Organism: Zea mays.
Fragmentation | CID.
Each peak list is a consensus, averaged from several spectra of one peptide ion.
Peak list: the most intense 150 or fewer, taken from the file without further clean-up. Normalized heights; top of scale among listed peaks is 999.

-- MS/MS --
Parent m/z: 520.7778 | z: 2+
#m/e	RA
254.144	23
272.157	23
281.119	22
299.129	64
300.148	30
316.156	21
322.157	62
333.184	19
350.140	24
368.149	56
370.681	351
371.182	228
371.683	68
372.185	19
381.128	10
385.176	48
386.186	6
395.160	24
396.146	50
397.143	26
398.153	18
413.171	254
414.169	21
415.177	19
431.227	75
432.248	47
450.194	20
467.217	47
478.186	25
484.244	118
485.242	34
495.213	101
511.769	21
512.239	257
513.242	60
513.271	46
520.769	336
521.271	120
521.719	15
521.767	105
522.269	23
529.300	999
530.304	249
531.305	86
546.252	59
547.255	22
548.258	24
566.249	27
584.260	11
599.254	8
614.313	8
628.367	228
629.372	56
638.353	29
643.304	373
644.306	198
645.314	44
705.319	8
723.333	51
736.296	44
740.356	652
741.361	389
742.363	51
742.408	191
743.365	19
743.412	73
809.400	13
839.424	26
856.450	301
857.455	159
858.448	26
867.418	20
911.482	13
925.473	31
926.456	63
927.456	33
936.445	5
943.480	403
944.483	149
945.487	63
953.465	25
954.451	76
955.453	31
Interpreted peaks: b3-H2O+ at 281.12 | b3+ at 299.13 | y3-NH3+ at 316.16 | y3+ at 333.18 | a4+ at 385.18 | a4+ iso1 at 386.19 | b4-H2O+ at 395.16 | b4-NH3+ at 396.15 | b4-NH3+ iso1 at 397.14 | b4+ at 413.17 | b4+ iso1 at 414.17 | y4+ at 432.25 | a5+ at 484.24 | a5+ iso1 at 485.24 | b5-NH3+ at 495.21 | precursor-H2O++ at 511.77 | b5+ at 512.24 | b5+ iso1 at 513.24 | precursor++ at 520.77 | precursor++ iso1 at 521.27 | precursor++ iso2 at 521.77 | precursor++ iso3 at 522.27 | y5+ at 529.30 | y5+ iso1 at 530.30 | y5+ iso2 at 531.31 | y6+ at 628.37 | y6+ iso1 at 629.37 | y7+ at 742.41 | y7+ iso1 at 743.41 | b8+ at 809.40 | y8-NH3+ at 839.42 | y8+ at 856.45 | y8+ iso1 at 857.46 | y8+ iso2 at 858.45 | y9-H2O+ at 925.47 | y9-NH3+ at 926.46 | y9-NH3+ iso1 at 927.46 | y9+ at 943.48 | y9+ iso1 at 944.48 | y9+ iso2 at 945.49
Shortlist:
1. PSNNVPVTGR (99%)
PTMs: none | Chemical formula: C43H73N15O15 | Theoretical neutral mass: 1039.5411 Da | Cleavages seen: 8 of 9 | Order not fixed by the main ion series: G9-R10